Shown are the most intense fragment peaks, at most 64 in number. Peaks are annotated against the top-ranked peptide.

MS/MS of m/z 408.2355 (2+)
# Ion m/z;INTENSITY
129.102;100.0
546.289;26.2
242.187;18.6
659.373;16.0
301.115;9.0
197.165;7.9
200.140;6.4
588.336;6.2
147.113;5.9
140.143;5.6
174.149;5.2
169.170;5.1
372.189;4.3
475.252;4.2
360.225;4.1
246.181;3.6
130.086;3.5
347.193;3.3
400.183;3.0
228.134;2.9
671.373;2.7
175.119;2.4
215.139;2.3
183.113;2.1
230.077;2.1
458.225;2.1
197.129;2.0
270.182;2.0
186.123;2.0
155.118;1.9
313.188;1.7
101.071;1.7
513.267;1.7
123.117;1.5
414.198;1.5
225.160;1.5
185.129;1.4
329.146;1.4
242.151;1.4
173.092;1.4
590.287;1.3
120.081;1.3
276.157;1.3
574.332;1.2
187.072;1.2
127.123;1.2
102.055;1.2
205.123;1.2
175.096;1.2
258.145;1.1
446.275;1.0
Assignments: y1 147.113, y2 246.181, y3 360.225, y4 475.252, y5 546.289, y6 659.373, b2 270.182, y1-NH3 130.086, y4-NH3 458.225, a1 129.102, a2 242.187, int. IA 185.129, int. AD 187.072, int. DN 230.077, int. ADN 301.115, int. DNV 329.146, int. ADNV 400.183, int. IADN 414.198
Best hit: [Carbamidomethyl]-VIADNVK (highly likely)
Formula: C35H62N10O12 | Monoisotopic mass: 814.4549 Da | Precursor error: +1.9 ppm | Backbone bonds with an ion: 6 of 6 | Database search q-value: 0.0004 | From protein: Triosephosphate isomerase (TPI1, P60174) | Taxon: Homo sapiens | Stretches of unproven order: none

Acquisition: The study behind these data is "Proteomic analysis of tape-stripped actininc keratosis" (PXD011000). The sample comes from Homo sapiens. Experimental condition: material: skin stratum corneum (tape strip); clinical group: normal skin. The sample was digested using trypsin. The measurements used Q Exactive as the mass spectrometer and HCD for fragmentation.